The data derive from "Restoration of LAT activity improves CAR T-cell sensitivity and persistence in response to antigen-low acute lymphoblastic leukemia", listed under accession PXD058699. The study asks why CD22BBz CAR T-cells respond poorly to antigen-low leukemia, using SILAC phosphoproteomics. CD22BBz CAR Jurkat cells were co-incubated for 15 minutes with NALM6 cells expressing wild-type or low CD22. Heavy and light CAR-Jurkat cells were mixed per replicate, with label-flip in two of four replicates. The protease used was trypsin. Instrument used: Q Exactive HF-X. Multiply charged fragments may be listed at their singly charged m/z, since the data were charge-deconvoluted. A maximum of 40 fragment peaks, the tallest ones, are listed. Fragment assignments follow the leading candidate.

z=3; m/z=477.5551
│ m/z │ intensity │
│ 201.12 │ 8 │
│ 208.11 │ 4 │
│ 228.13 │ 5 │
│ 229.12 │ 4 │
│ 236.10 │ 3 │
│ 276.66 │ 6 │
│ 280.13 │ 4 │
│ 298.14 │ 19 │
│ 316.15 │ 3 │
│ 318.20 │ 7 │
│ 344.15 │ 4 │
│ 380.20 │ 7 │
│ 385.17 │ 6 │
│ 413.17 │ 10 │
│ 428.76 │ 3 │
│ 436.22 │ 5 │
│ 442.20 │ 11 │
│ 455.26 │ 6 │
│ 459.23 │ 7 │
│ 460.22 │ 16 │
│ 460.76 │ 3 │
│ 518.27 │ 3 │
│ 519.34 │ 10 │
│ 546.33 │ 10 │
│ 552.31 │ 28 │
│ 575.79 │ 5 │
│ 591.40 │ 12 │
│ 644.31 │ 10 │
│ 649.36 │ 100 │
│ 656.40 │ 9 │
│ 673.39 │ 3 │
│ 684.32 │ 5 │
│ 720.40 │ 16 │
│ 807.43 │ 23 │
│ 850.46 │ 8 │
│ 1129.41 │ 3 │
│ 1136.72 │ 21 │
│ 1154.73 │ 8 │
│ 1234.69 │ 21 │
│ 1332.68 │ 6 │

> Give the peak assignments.
int. LS at 201.12, y3++ at 228.13, int. LD at 229.12, y4++ at 276.66, b3-H3PO4+ at 298.14, int. DLS at 316.15, y2+ at 318.20, int. LDD at 344.15, b4-H3PO4+ at 413.17, y3+ at 455.26, y8++ at 460.76, y9++ at 518.27, y4+ at 552.31, y10++ at 575.79, y5+ at 649.36, b7-H3PO4+ at 684.32, y6+ at 720.40, y7+ at 807.43

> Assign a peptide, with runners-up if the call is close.
S[Phospho]LDDLSAPPHHR[Label:13C(6)] [99%]

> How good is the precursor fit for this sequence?
The theoretical value, m/z 477.5555, yields a relative error of -0.8 ppm.

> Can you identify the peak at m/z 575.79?
mz=575.79; ion=y10++; description=the last 10 residues (DDLSAPPHHR), charge 2+